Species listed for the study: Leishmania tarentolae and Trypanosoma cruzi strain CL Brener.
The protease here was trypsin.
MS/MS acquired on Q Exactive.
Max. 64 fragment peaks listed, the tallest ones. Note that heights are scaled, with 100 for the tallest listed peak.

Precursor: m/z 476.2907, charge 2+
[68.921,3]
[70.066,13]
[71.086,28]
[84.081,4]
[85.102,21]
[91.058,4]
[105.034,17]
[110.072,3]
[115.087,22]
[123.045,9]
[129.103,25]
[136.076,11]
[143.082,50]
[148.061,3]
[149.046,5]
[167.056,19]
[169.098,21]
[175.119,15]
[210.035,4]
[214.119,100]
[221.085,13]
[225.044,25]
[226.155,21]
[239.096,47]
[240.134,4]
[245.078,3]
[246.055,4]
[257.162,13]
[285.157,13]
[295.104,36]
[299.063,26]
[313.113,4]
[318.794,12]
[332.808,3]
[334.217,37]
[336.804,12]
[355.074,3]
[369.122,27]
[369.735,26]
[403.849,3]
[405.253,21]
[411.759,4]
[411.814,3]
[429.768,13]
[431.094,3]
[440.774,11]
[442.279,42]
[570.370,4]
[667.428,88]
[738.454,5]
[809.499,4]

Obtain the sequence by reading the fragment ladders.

The uncharged mass of the precursor at m/z 476.2907 (2+) is 950.567 Da.

Start at 19.018 (water plus a proton) and follow the y series from the C-terminus:
y1 175.119: +156.101 = R
y? 442.279: +267.160 = a stretch of undetermined residues
y? 570.370: +128.091 = K
y? 667.428: +97.058 = P
y? 809.499: +142.071 = perhaps A + A
Going from the last y ion to the whole peptide (MH+): 142.08 = perhaps A + A

Reading from the N-terminal end, the b series starts at a proton (1.007):
b2 143.082: +142.075 = perhaps A + A
b3 214.119: +71.037 = A
b4 285.157: +71.038 = A

From these steps alone: <142.075>AAPK<267.160>R.

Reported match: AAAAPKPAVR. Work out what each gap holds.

Gap 142.075 -> AA (142.074)
Gap 267.160 -> PAV (267.158)
Whole peptide: calculated 950.566 Da, measured 950.567.

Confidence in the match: 99%
Marked peaks: 70.066 = imm P, 84.081 = imm K-NH3, 115.087 = a(2), 143.082 = b(2), 169.098 = int. AP, 175.119 = y(1), 214.119 = b(3), 226.155 = int. PK, 240.134 = int. AAP, 257.162 = y(2)-NH3, 285.157 = b(4), 334.217 = y(6) 2+, 369.735 = y(7) 2+, 405.253 = y(8) 2+, 440.774 = y(9) 2+, 442.279 = y(4), 570.370 = y(5), 667.428 = y(6), 809.499 = y(8)